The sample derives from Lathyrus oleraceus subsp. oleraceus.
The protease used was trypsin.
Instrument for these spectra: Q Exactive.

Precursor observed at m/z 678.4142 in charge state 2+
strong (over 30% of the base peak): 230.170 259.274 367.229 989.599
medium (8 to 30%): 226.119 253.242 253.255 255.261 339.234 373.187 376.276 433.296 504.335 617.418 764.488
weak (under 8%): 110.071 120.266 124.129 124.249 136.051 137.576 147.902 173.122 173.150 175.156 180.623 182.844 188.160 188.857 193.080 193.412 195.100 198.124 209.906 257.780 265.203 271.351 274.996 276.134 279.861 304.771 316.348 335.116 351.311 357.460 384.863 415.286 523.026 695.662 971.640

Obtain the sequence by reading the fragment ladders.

The precursor is at m/z 678.4142, its charge is 2+, and its neutral mass is 1354.814 Da.

y ions: C-terminus first, starting mass water plus a proton (19.018):
y1 376.276: +357.258 = K(+229.16)
y2 433.296: +57.020 = G
y3 504.335: +71.039 = A
y4 617.418: +113.083 = L/I
y5 764.488: +147.070 = F
y7 989.599: +225.111 = a gap that could be P + Q
Intact peptide (MH+) less the final y ion: 366.22 = H with the terminal +229.16

From these steps alone: [TMT6plex]-H[225.111 Da]FLAGK[TMT6plex]. L = Leu or Ile.

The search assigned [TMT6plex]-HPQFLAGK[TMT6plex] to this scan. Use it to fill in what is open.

PQ accounts for the 225.111 gap (calc. 225.111).
Peptide mass: 1354.813 Da (calculated).

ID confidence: 0.99
Marked peaks:
230.170,intact tag
367.229,b1
989.599,y7
339.234,a1
764.488,y5
433.296,y2
504.335,y3
373.187,internal-PQF
617.418,y4
376.276,y1
415.286,y2-H2O
110.071,imm. H